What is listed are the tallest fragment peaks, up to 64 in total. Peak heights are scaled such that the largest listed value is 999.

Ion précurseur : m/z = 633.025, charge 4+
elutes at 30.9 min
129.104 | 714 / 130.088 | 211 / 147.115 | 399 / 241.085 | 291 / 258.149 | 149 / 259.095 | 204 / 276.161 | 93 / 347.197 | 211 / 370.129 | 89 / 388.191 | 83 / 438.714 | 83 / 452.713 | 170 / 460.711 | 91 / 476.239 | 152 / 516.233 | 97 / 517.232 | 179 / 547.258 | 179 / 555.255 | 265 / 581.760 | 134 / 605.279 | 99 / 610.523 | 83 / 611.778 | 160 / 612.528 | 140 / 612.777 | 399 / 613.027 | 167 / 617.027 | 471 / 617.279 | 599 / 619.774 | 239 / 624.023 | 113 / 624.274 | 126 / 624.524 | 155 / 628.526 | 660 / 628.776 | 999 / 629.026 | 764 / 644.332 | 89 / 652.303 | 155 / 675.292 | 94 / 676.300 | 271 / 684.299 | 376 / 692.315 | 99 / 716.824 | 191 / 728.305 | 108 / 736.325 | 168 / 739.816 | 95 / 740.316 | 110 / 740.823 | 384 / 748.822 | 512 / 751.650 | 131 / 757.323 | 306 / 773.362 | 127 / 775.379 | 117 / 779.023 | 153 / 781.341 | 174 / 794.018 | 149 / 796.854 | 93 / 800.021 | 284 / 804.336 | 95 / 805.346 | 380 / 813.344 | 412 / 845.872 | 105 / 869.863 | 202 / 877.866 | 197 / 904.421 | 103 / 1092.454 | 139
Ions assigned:
y1-H2O 129.104
y1-NH3 130.088
y1 147.115
EE-H2O internal 241.085
y2-H2O 258.149
EE internal 259.095
y2 276.161
y3 347.197
b6^2 388.191
b7^2 452.713
y4 476.239
KEEE internal 516.233
b8^2 517.232
y9^2 555.255
b9^2 581.760
y5 605.279
p-CH4SO^4 617.027
p-CH4SO^4 iso1 617.279
y10^2 619.774
p-H2O^4 628.526
p-NH3^4 628.776
p-NH3^4 iso1 629.026
y11-CH4SO^2 652.303
y6-NH3 675.292
y11^2 684.299
y6 692.315
y12-CH4SO^2 716.824
b17^3 728.305
y12-H2O^2 739.816
y12-H2O^2 iso1 740.316
y12^2 748.822
y18^3 757.323
b6 775.379
y13-CH4SO^2 781.341
y19^3 800.021
y13-H2O^2 804.336
y13^2 813.344
b13^2 845.872
y14^2 877.866
b7 904.421
Possible peptides: {"MKKEEEEEEEENRM(ox)SEEAEK": 0.99}
PTMs: oxidation on M14
Intensity explained: 72%
Cleavages seen: 15 of 19
Protein match: Protein FAM177A1 (FAM177A1, Q8N128)
Protein positions: 142-161
Taxon: Homo sapiens
Observed mass: 2528.071 Da
Order not shown by the fragments: K3-E6, N12-R13

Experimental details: The biological material was derived from Homo sapiens. Cleavage enzyme: trypsin. Fragment ions were generated by HCD.